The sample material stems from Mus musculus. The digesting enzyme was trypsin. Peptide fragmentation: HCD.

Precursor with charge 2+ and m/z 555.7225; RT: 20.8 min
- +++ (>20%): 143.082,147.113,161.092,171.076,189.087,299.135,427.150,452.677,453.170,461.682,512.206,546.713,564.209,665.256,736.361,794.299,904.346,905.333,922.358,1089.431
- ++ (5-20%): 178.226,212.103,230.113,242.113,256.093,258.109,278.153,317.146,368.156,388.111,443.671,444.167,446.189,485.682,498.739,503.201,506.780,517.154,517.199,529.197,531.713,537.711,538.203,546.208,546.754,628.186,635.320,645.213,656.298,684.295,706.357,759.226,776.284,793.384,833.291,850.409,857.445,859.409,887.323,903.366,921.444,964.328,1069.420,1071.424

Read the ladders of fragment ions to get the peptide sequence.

The precursor has m/z 555.7225 and charge 2+, which gives a neutral mass of 1109.430 Da.

Starting from water plus a proton (19.018), the y series reads from the C-terminus:
y1 147.113: +128.095 = K
y2 278.153: +131.040 = M
y3 427.150: +148.997 = C(+45.99)
y4 564.209: +137.059 = H
y5 665.256: +101.047 = T
y6 794.299: +129.043 = E
y7 922.358: +128.059 = Q
The last y ion falls 188.08 short of MH+, which corresponds to a gap, perhaps G + M, or S + T

b ladder, read from the N-terminal end, beginning with a proton (1.007):
b2 189.087: +188.080 = a gap, perhaps G + M, or S + T
b3 317.146: +128.059 = Q
b4 446.189: +129.043 = E
b6 684.295: +238.106 = a gap, perhaps H + T
b7 833.291: +148.996 = C(+45.99)
b8 964.328: +131.037 = M
Gap between the last b ion and the whole peptide (MH+, less water): 128.10 = K

The steps fix [188.080 Da]QETHC[+45.9877]MK, where a mass stands for residues that they leave open.

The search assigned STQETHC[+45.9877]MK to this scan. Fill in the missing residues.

- ST: calculated 188.080, observed 188.080
Its calculated mass is 1109.430 Da, and the precursor gives 1109.430.

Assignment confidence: almost certain, 99%
Marked peaks:
147.113,y1
161.092,a2
171.076,b2-18
189.087,b2
212.103,int. TQ-18
230.113,int. TQ
258.109,int. QE
278.153,y2
299.135,b3-18
317.146,b3
368.156,int. ETH
388.111,int. THC[+45.9877]
427.150,y3
446.189,b4
452.677,y7-18^2
453.170,y7-17^2
461.682,y7^2
503.201,y8-18^2
512.206,y8^2
517.154,int. ETHC[+45.9877]
546.713,precursor-18^2
564.209,y4
656.298,a6
665.256,y5
684.295,b6
776.284,y6-18
794.299,y6
833.291,b7
904.346,y7-18
905.333,y7-17
922.358,y7
964.328,b8